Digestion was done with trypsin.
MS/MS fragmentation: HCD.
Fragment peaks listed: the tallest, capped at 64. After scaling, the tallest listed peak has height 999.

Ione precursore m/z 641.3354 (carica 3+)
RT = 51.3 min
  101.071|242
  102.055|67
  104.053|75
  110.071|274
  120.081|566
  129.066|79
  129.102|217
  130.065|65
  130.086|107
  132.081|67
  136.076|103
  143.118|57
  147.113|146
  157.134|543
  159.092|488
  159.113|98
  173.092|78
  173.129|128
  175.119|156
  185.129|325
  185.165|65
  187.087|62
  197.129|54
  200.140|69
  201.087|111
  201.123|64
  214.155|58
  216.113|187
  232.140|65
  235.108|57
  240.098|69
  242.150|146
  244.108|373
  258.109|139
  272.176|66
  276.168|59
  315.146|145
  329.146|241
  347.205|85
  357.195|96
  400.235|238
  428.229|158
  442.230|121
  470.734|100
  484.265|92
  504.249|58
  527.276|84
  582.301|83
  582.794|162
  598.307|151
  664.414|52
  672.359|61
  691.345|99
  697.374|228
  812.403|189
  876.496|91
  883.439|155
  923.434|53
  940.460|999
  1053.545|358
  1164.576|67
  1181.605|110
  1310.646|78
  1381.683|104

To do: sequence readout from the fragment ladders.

The neutral mass of the precursor (m/z 641.3354, 3+) is 1920.984 Da.

y ions, from the C-terminus, starting at water plus a proton (19.018):
y1 175.119: +156.101 = R
y2 276.168: +101.049 = T
y3 347.205: +71.037 = A
y4 484.265: +137.060 = H
y5 598.307: +114.042 = N
y6 697.374: +99.067 = V
y7 812.403: +115.029 = D
y8 883.439: +71.036 = A
y9 940.460: +57.021 = G
y10 1053.545: +113.085 = L/I
y11 1181.605: +128.060 = Q
y12 1310.646: +129.041 = E
y13 1381.683: +71.037 = A
Gap from the last y ion to MH+: 540.31 = an unresolved gap

b-ion series, N-terminus onward, starting at 1.007 (a proton):
b2 185.129: +184.122 = maybe A + L/I; order not shown
b3 242.150: +57.021 = G
b4 428.229: +186.079 = W

The complement of y 1381.683 lies 113.09 from b 428.229: L/I

That gives [184.122]GWLAEQLGADVNHATR; these steps do not settle the rest. Mass does not tell L from I, so L stands for either.

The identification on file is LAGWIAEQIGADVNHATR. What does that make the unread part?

LA weighs 184.121, for the gap of 184.122.
Peptide mass: 1920.981 Da (calculated).

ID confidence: confident
Annotation: 175.119: y1; 276.168: y2; 347.205: y3; 484.265: y4; 598.307: y5; 697.374: y6; 812.403: y7; 883.439: y8; 940.460: y9; 470.734: y9^2+; 1053.545: y10; 527.276: y10^2+; 1181.605: y11; 1310.646: y12; 1381.683: y13; 691.345: y13^2+; 185.129: b2; 242.150: b3; 428.229: b4; 923.434: y9-NH3; 1164.576: y11-NH3; 582.301: y11-H2O^2+; 582.794: y11-NH3^2+; 157.134: a2; 214.155: a3; 400.235: a4; 129.066: internal-AG; 173.092: internal-AT; 201.087: internal-AE; 216.113: internal-GW-CO; 240.098: internal-EQ-H2O; 244.108: internal-GW; 258.109: internal-EQ; 315.146: internal-AGW; 329.146: internal-AEQ; 357.195: internal-GWI; 442.230: internal-IAEQ; 101.071: imm. Q; 102.055: imm. E; 110.071: imm. H; 159.092: imm. W